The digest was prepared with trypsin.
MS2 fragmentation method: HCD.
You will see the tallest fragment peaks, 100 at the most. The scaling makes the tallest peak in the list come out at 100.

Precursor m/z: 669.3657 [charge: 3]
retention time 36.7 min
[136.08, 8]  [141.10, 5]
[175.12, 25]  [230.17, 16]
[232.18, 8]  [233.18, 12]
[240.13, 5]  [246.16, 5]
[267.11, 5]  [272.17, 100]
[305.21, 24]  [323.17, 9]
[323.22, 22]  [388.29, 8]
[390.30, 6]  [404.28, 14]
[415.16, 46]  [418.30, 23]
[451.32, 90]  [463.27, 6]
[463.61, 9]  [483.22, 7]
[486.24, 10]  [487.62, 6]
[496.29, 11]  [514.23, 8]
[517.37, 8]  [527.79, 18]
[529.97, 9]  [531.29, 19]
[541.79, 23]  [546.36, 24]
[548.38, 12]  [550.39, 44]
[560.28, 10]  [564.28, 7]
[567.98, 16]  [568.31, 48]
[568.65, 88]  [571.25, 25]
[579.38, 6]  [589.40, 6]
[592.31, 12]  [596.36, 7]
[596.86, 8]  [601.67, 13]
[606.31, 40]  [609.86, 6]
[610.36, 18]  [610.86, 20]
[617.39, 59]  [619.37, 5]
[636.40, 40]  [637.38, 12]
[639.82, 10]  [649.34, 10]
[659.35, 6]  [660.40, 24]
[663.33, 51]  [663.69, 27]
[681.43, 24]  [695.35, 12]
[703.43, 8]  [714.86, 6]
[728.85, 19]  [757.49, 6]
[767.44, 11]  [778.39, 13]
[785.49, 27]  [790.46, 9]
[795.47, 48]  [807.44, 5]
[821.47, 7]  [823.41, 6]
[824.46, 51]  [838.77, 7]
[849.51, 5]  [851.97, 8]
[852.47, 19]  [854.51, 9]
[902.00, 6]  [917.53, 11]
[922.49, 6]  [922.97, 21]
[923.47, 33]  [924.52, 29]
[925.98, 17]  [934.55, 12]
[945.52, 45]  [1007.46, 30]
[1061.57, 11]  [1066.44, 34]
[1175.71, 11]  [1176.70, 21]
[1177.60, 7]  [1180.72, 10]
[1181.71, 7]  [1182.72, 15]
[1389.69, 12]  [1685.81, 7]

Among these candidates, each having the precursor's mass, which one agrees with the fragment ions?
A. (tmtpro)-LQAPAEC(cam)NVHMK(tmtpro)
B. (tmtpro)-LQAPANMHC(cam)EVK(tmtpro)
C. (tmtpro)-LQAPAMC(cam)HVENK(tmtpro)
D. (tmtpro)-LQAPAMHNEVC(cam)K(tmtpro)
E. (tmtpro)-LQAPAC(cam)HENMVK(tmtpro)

Best fit: E
Number of matched b and y ions: 8 for A, 10 for B, 8 for C, 8 for D and 19 for E.

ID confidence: 99%
What each peak is:
- int. APA, 240.13
- intact tag, 305.21
- a1+, 390.30
- b1+, 418.30
- y1+, 451.32
- y6++, 531.29
- b7++, 541.79
- b2+, 546.36
- y2+, 550.39
- a3+, 589.40
- b8++, 606.31
- b3+, 617.39
- b9++, 663.33
- precursor-NH3+++, 663.69
- y3+, 681.43
- y9++, 695.35
- b10++, 728.85
- a5+, 757.49
- b11++, 778.39
- b5+, 785.49
- y4+, 795.47
- y5+, 924.52
- b6+, 945.52
- y6+, 1061.57
- y9+, 1389.69